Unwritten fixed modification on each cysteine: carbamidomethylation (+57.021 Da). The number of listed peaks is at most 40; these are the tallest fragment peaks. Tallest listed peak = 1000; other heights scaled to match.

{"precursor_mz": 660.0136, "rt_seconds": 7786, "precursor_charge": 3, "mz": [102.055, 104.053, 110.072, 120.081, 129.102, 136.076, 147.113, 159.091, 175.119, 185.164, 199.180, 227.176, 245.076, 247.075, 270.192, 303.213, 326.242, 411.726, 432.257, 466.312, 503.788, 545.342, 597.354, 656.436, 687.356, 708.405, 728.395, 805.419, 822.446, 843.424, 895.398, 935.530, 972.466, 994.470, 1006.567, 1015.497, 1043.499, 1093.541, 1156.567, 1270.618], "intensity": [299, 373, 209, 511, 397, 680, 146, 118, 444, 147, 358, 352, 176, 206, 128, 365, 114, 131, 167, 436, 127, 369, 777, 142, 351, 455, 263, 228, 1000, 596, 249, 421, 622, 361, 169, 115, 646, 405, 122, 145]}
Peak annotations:
- 175.119: y1
- 303.213: y2
- 432.257: y3
- 545.342: y4
- 708.405: y5
- 822.446: y6
- 411.726: y6 2+
- 935.530: y7
- 1006.567: y8
- 503.788: y8 2+
- 270.192: b2
- 466.312: b4
- 597.354: b5
- 728.395: b6
- 843.424: b7
- 972.466: b8
- 1043.499: b9
- 1270.618: b11
- 805.419: y6-NH3
- 245.076: int(DE)
- 247.075: int(MD)
- 102.055: immonium E
- 104.053: immonium M
- 136.076: immonium Y
Top candidate: RLPVMMDEALNYLEKR
Chance of being right: 0.99
Calculated monoisotopic mass: 1977.0176 Da
Mass error: +0.7 ppm
Bond coverage: 13 of 15
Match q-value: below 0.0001
Taxon: Mus musculus
Residues whose order the peaks leave open: R1-L2, P3-V4

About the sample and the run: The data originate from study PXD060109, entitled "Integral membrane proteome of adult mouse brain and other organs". The sample is from Mus musculus. Sample details: genotype: wild type; material: spleen; extract: integral membrane fraction (carbonate-extracted); time: adult. The protease used was trypsin.